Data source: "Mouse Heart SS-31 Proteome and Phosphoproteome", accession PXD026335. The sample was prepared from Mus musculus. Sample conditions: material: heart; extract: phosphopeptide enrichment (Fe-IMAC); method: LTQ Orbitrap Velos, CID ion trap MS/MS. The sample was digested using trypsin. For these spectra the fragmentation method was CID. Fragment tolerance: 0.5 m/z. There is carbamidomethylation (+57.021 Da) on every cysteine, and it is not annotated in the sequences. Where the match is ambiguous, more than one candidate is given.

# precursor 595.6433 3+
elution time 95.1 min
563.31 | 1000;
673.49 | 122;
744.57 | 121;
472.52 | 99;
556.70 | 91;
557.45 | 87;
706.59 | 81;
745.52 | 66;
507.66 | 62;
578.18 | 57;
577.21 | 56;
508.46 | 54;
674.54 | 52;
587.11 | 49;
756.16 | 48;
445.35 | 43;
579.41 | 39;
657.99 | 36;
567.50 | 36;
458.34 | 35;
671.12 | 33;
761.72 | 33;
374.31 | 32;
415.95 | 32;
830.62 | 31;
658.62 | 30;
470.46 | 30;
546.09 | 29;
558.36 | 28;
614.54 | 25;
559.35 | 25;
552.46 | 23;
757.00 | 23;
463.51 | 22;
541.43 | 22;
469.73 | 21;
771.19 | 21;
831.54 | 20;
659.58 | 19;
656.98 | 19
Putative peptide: KLEVYQS(ph)IADLAVGAK
Certainty: 98%
PTMs: phosphorylation on S7
Chemical formula: C77H130N19O27P
Calculated mass: 1783.9121 Da
Explained intensity: 66%
Cleavages seen: 5 of 15
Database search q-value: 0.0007
Source protein: Myosin-binding protein C, cardiac-type (Mybpc3, O70468)
Neutral mass: 1783.908 Da
Fragment ions: 563.31 is parent-H3PO4+++, 673.49 is y(7)+, 744.57 is y(8)+, 472.52 is b(8)-H3PO4++, 556.70 is b(9)++, 706.59 is b(12)++, 745.52 is y(8)+ M+1, 674.54 is y(7)+ M+1, 445.35 is y(5)+, 374.31 is y(4)+, 415.95 is b(7)-H3PO4++, 470.46 is b(4)+, 541.43 is y(6)-NH3+, 771.19 is b(15)-H3PO4++